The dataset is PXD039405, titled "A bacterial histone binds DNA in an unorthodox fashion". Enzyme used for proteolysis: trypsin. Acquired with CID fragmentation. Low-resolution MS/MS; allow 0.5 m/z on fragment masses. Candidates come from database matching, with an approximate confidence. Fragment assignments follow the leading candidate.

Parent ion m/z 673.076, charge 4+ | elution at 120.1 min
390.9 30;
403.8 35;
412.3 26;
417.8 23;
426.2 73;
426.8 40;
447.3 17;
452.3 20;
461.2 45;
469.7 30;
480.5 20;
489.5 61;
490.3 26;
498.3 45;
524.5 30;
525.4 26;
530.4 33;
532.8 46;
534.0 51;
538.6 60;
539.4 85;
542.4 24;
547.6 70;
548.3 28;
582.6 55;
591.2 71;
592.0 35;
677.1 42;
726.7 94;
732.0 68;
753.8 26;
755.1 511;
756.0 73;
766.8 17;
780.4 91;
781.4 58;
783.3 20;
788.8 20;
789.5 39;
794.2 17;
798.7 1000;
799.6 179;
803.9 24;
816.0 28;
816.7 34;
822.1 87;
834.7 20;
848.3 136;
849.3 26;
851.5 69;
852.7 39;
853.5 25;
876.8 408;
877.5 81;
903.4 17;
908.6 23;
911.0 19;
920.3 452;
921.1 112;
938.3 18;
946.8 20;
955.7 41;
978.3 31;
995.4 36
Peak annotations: y12²⁺ or b16-NH3²⁺ at 726.7 | y13²⁺ at 755.1 | b8 at 780.4 | b8 isotope at 781.4 | y14²⁺ at 798.7 | y15²⁺ at 848.3 | b9 at 851.5 | b9 isotope at 852.7 | y16²⁺ at 876.8 | y7 at 908.6 | y17²⁺ at 920.3 | b11 at 995.4
Peptide: AHVGADDNASGVSGVMELAHYYANLK
Match probability: 0.85
Not ruled out: n/a
Modifications: none | Formula: C116H177N33O39S | Intensity explained: 57% | Backbone bonds with an ion: 7 of 25 | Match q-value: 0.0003 | Organism: Bdellovibrio bacteriovorus | Order not fixed by the main ion series: A1-N8, G14-A19, H20-K26